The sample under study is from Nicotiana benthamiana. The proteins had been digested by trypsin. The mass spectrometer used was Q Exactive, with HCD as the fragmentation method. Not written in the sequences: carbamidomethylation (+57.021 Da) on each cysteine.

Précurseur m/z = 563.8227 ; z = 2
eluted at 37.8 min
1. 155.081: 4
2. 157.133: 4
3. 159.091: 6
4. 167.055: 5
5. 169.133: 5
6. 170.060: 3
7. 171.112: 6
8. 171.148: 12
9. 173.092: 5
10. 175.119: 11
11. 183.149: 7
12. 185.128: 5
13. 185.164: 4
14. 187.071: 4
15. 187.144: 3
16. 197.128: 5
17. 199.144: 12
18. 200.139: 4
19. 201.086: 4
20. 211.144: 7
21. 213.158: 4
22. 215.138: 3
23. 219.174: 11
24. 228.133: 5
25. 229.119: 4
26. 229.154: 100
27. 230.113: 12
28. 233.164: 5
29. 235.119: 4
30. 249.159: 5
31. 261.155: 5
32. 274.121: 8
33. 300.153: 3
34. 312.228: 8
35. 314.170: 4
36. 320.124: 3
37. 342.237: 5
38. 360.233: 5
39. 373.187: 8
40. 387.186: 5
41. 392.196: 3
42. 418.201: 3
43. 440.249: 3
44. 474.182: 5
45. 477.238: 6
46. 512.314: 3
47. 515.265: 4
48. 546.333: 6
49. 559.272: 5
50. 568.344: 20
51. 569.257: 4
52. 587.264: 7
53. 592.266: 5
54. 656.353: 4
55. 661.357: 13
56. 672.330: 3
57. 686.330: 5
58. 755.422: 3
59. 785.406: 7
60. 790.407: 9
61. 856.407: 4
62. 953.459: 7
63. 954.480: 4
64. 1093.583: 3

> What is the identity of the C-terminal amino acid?
L/I, that is, leucine or isoleucine.

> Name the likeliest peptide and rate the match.
  VVIAESGELPL (prob. 98%)

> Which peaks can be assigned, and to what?
- a2+, 171.148
- b2+, 199.144
- y2-H2O+, 211.144
- y2+, 229.154
- internal-GEL, 300.153
- b3+, 312.228
- internal-IAE, 314.170
- y3+, 342.237
- internal-SGEL, 387.186
- b5+, 512.314
- b7+, 656.353
- b8+, 785.406

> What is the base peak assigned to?
At m/z 229.154: y2+, corresponding to the last 2 residues (PL), charge 1+.

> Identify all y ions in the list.
y2 and y3.

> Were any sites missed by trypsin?
Zero.

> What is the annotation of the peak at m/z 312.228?
That's b3+ at m/z 312.228, in other words the first 3 residues (VVI), charge 1+.